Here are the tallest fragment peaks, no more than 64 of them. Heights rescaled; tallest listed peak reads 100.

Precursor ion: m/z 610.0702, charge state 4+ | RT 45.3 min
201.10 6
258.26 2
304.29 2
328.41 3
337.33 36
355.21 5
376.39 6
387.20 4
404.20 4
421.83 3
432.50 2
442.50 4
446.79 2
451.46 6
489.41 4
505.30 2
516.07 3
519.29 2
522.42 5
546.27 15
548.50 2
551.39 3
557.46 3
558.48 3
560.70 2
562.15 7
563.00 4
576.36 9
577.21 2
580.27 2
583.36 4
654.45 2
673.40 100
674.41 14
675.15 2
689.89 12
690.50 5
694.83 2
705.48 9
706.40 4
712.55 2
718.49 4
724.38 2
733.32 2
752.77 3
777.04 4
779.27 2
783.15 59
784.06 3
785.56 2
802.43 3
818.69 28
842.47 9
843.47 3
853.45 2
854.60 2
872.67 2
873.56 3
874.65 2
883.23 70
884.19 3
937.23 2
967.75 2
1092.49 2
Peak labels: 519.29 [y4+], 576.36 [y5+], 673.40 [y6+], 802.43 [y7+], 873.56 [y8+], 376.39 [b1+], 489.41 [b2+], 654.45 [b10++], 718.49 [b12++], 783.15 [b13++], 818.69 [b14++], 337.33 [y6++ or b4++], 689.89 [b11++ or y13-H2O++], 883.23 [b15++ or y17++], 577.21 [y5+ isotope], 674.41 [y6+ isotope], 874.65 [y8+ isotope]
Match: [+304.2054]-ALLAPLASHEAGEAEPGSQER - 0.99
Modified residues: an iTRAQ 8-plex tag on the N-terminus; Theoretical neutral mass: 2436.2552 Da; Precursor neutral mass: 2436.252 Da; Order taken from the database: L3-E10, A11-G12, S18-R21

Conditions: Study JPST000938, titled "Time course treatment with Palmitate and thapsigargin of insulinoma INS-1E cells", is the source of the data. The origin of the sample is Rattus rattus. Protein cleavage by trypsin. Setup: LTQ Orbitrap Velos, CID. The fragment scans are low resolution (about ±0.5 m/z).